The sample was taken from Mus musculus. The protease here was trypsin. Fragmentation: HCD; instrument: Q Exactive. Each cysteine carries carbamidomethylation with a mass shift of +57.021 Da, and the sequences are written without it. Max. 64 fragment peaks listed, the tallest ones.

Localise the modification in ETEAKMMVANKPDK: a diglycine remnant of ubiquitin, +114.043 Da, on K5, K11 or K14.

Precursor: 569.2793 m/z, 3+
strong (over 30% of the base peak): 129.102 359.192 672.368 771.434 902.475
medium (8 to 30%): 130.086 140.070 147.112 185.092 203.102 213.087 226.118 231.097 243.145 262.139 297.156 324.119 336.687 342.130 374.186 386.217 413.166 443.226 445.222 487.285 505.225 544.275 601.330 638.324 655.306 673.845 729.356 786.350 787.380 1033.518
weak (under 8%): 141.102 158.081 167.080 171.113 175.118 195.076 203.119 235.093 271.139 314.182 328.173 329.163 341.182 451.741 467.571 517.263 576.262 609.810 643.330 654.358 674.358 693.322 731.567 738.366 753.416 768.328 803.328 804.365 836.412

Putting the modification on K5 matches y6 at 672.368, y7 at 771.434 and y8 at 902.475; putting it on K11 does not. Judged by y3 at 359.192, y6 at 672.368 and y7 at 771.434, the fit is to K5 and not to K14. Answer: K5 (ETEAK(+114.04)MMVANKPDK).

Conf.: 99%
Assigned peaks:
mz,ion
129.10,y1-H2O
130.09,y1-NH3
147.11,y1
171.11,internal VA
203.10,a2
213.09,b2-H2O
231.10,b2
243.15,internal NK
262.14,y2
314.18,internal AK(+114.04)
328.17,y6-NH3++
336.69,y6++
341.18,y3-H2O
342.13,b3-H2O
359.19,y3
374.19,internal K(+114.04)M
386.22,y7++
413.17,b4-H2O
443.23,y8-NH3++
445.22,internal AK(+114.04)M
451.74,y8++
487.29,y4
505.23,internal K(+114.04)MM
517.26,y9++
544.28,internal TEAK(+114.04)
576.26,internal AK(+114.04)MM
601.33,y5
638.32,y10++
654.36,y6-H2O
655.31,b5-H2O
672.37,y6
673.85,y11++
729.36,y12-H2O++
738.37,y12++
753.42,y7-H2O
771.43,y7
786.35,b6-H2O
902.48,y8
1033.52,y9